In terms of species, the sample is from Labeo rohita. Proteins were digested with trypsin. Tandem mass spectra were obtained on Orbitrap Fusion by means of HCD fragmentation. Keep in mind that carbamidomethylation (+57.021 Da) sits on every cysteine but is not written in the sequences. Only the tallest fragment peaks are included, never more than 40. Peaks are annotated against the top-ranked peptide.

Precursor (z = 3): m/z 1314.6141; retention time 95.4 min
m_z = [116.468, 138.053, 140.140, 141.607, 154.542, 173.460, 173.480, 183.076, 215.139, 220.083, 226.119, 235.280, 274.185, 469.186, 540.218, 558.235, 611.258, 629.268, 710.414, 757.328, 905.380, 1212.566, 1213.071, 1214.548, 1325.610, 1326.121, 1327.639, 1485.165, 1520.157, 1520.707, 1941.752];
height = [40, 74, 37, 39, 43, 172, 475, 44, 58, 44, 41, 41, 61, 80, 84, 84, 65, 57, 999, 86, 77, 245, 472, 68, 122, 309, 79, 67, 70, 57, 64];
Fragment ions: 274.185 y2; 710.414 y6; 1212.566 y20^2+; 1325.610 y22^2+; 558.235 b5; 629.268 b6; 757.328 b7; 469.186 b4-H2O; 540.218 b5-H2O; 611.258 b6-H2O; 215.139 a2; 1213.071 y20^2+ isotope; 1326.121 y22^2+ isotope
First choice: EIEDAAQFATTDPEPPLDDLCNHIFYNDPPLEVR [about even, 60%]; else something unlisted [about even, 40%]
Neutral mass: 3940.820 Da